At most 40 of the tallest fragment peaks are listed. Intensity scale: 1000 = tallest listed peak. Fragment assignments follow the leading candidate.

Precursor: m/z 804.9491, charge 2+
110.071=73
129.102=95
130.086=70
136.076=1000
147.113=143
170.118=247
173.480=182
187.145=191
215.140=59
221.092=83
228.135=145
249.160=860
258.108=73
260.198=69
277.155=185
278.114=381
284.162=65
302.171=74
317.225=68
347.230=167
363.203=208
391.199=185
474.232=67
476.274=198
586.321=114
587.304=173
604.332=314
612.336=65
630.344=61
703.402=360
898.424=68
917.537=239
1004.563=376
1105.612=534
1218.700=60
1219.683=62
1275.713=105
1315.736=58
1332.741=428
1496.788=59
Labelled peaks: 147.113 y1 +K, 260.198 y2 +L, 347.230 y3 +S, 476.274 y4 +E, 604.332 y5 +Q, 703.402 y6 +V, 917.537 y7 +K[hydroxyisobutyryl], 1004.563 y8 +S, 1105.612 y9 +T, 1218.700 y10 +L, 1275.713 y11 +G, 1332.741 y12 +G, 277.155 b2 +IY, 391.199 b4 +GG, 129.102 y1-H2O, 130.086 y1-NH3, 586.321 y5-H2O, 587.304 y5-NH3, 249.160 a2, 363.203 a4, 187.145 int(LT-CO), 215.140 int(LT), 221.092 int(YG), 228.135 int(VQ), 258.108 int(QE), 278.114 int(YGG), 284.162 int(SK[hydroxyisobutyryl]-H2O), 302.171 int(SK[hydroxyisobutyryl]), 136.076 imm. Y
Putative peptide: IYGGLTSK[hydroxyisobutyryl]VQESLK
Posterior probability: 0.90
Modifications: hydroxyisobutyrylation on K8; Monoisotopic mass: 1607.8770 Da; Cleavages seen: 12 of 13; Taxon: Mus musculus; Order taken from the database: I1-Y2

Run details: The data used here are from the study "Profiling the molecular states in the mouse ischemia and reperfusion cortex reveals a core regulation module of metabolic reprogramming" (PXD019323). Organism of origin: Mus musculus. Brain tissue lysed in 8 M urea, reduced, alkylated, trypsin digested; lactylpeptides enriched with pan anti-lactyllysine antibody beads; nanoLC (EASY-nLC 1000, 15 cm C18) on Q Exactive Plus, DDA top 12. The peptides come from proteins digested with trypsin. Setup: Q Exactive Plus, HCD.